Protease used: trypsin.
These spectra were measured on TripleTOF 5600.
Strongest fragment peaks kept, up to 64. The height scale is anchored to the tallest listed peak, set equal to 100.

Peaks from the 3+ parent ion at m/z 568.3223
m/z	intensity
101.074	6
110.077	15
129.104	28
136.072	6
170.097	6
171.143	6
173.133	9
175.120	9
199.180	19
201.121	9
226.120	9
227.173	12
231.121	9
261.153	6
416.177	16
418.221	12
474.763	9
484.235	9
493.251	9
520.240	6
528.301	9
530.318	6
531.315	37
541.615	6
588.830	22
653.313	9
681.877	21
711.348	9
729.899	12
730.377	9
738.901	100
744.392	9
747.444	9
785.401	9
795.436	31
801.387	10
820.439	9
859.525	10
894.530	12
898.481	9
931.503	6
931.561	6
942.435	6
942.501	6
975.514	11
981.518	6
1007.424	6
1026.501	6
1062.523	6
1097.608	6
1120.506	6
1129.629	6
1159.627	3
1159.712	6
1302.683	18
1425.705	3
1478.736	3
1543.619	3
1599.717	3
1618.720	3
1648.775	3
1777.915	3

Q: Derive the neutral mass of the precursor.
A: In daltons, 1701.945, from (m/z − 1.00728) × 3.

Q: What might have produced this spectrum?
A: IINSVDIKQTRPYR
Confidence: 99%

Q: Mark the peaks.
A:
* 175.120 = y1
* 199.180 = a2
* 227.173 = b2
* 416.177 = int(NSVD)
* 474.763 = y7²⁺
* 531.315 = y8²⁺
* 588.830 = y9²⁺
* 681.877 = y11²⁺
* 729.899 = y12-H2O²⁺
* 730.377 = y12-NH3²⁺
* 738.901 = y12²⁺
* 795.436 = y13²⁺
* 820.439 = y6
* 931.503 = y7-NH3
* 1159.627 = y9-NH3

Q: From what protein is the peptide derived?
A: WD repeat domain 1 (A0A8C2Q2U3), residues 148 to 161; the same sequence is also encoded elsewhere (other genes: 15).

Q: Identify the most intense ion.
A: Ion y12²⁺ is the peak at m/z 738.901: the last 12 residues (NSVDIKQTRPYR), charge 2+.